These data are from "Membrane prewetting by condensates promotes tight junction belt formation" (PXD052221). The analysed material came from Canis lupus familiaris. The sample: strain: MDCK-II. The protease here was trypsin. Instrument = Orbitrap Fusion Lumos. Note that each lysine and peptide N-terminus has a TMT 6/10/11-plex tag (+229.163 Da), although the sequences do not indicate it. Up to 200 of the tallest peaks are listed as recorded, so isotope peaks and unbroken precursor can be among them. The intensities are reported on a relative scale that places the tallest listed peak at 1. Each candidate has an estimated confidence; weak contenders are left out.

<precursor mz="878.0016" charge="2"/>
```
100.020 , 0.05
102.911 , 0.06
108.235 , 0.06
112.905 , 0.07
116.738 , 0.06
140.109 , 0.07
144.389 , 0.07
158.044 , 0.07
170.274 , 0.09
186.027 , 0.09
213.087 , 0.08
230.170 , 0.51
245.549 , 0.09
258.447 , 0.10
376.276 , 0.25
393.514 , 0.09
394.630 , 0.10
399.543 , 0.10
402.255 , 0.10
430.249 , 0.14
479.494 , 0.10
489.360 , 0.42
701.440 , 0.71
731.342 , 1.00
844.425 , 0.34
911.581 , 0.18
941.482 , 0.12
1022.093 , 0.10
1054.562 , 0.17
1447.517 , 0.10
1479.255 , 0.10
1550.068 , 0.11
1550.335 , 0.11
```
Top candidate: AEGEDLPIPDLK
Confidence in the match: very high, 99%
Formula: C73[13C]8H133N15[15N]2O25 | Calculated monoisotopic mass: 1753.9868 Da | Precursor error: +1.1 ppm | Share of listed intensity explained: 69% | Cleavages seen: 7 of 11 | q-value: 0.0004 | Order taken from the database: A1-E2, G3-D5, P9-D10
Peaks accounted for:
213.087 → int(PD)
230.170 → tag ion
376.276 → y1
402.255 → a2
430.249 → b2
489.360 → y2
701.440 → y4
731.342 → b5
844.425 → b6
911.581 → y6
941.482 → b7
1054.562 → b8